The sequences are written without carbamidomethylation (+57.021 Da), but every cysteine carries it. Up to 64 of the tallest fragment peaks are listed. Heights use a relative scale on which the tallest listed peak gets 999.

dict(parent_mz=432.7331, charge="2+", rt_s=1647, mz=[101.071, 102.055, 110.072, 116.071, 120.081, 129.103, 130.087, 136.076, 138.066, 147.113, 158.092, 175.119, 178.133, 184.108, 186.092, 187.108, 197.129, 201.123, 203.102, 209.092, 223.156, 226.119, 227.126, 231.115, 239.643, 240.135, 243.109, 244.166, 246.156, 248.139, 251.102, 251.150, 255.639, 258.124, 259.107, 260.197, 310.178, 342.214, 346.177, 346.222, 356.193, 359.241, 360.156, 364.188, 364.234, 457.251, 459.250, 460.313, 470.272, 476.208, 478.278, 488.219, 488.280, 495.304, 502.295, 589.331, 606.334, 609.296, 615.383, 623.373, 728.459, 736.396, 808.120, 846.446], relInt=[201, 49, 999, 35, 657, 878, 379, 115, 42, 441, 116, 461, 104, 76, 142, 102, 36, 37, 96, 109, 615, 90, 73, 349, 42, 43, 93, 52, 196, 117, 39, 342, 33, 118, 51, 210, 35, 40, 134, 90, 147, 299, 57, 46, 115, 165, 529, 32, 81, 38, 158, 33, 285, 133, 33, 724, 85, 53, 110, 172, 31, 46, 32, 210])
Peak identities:
m/z 175.119: y1
m/z 246.156: y2
m/z 359.241: y3
m/z 488.280: y4
m/z 589.331: y5
m/z 736.396: y6
m/z 158.092: y1-NH3
m/z 342.214: y3-NH3
m/z 470.272: y4-H2O
m/z 258.124: b2-H2O
m/z 259.107: b2-NH3
m/z 360.156: b3-NH3
m/z 488.219: b4-H2O
m/z 101.071: a1
m/z 248.139: a2
m/z 102.055: E immonium
m/z 120.081: F immonium
First choice: QFTEIAR
ID confidence: 99%
Mods: none; Error: +1.8 ppm; Cleavages seen: 6 of 6; Observed mass: 863.452 Da; Order not fixed by the main ion series: none
Apparently also in the isolation window: HIINQIK, charge 2, m/z 433.27; its peaks: y1 147.113, b2 251.150, y2 260.197, b3 364.234, b4 478.278, b5 606.334, y5 615.383

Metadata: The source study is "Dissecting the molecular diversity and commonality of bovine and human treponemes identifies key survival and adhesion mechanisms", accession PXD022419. Sample details: organism: Treponema pedis; material: cell pellet. Protein digestion was performed with trypsin. Data acquired on Q Exactive.